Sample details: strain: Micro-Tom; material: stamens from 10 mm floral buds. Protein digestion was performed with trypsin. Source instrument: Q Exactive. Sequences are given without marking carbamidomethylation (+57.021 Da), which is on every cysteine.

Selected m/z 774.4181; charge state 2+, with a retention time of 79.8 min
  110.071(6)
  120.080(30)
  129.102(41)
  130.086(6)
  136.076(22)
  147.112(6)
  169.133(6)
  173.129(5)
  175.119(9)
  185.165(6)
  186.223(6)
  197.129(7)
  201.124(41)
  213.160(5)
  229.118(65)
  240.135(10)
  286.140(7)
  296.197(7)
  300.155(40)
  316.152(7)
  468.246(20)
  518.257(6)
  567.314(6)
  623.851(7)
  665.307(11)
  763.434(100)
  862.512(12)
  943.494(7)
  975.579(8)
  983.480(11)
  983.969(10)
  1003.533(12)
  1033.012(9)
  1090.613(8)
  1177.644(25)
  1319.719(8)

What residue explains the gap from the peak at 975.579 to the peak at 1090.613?
Delta = 115.034; match: aspartate (D) (residue mass 115.027).

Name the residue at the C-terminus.
That is lysine (K).

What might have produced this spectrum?
VEAASDLVPVVSSFK, 0.99

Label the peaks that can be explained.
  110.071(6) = ?
  120.080(30) = immonium F
  129.102(41) = y1-H2O
  130.086(6) = y1-NH3
  136.076(22) = ?
  147.112(6) = y1
  169.133(6) = int VP-CO
  173.129(5) = ?
  175.119(9) = ?
  185.165(6) = int LV-CO
  186.223(6) = ?
  197.129(7) = int VP
  201.124(41) = a2
  213.160(5) = int LV
  229.118(65) = b2
  240.135(10) = ?
  286.140(7) = ?
  296.197(7) = int VPV
  300.155(40) = b3
  316.152(7) = int SDL
  468.246(20) = y4
  518.257(6) = ?
  567.314(6) = y5
  623.851(7) = ?
  665.307(11) = ?
  763.434(100) = y7
  862.512(12) = ?
  943.494(7) = ?
  975.579(8) = y9
  983.480(11) = ?
  983.969(10) = ?
  1003.533(12) = ?
  1033.012(9) = ?
  1090.613(8) = y10
  1177.644(25) = y11
  1319.719(8) = y13

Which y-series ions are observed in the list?
y1, y4, y5, y7, y9, y10, y11 and y13.